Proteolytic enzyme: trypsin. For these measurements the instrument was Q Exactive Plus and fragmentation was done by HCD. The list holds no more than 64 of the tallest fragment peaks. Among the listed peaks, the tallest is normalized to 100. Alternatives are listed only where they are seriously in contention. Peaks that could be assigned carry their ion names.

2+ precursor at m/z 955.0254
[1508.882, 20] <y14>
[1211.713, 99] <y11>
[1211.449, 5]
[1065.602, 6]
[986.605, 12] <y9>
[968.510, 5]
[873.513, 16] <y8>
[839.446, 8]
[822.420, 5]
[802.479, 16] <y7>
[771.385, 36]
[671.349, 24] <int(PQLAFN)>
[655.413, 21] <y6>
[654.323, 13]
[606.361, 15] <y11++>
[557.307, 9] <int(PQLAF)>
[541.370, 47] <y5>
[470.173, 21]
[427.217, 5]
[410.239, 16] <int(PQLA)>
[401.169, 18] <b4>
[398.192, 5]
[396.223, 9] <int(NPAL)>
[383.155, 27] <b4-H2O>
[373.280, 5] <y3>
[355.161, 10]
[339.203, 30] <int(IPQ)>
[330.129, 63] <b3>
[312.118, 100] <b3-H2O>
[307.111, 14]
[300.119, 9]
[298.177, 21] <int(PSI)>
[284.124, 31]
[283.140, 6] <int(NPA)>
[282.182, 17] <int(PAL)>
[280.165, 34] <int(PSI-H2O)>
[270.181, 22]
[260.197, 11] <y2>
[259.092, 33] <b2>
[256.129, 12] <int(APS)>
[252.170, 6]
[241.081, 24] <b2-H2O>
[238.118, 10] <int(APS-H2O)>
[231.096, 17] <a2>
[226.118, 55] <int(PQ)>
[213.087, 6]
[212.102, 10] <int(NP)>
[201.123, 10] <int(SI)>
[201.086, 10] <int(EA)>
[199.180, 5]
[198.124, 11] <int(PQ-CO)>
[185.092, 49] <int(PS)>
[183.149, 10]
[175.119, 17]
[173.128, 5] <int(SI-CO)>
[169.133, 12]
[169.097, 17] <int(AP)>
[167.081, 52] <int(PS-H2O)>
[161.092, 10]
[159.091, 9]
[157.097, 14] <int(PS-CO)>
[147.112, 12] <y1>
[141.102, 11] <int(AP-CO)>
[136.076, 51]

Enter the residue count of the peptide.
Number of residues: 18.

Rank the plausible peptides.
EEAAPSIPQLAFNPALLK
Match confidence: high, 99%
Alternative assignments: none found

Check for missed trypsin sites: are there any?
Zero missed sites.

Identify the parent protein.
DNA-directed RNA polymerase subunit alpha (rpoA, A0A9W6LTJ5, Methylocystis echinoides), residues 240 to 257 (shared; other genes: 1).

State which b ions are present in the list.
b2, b3 and b4.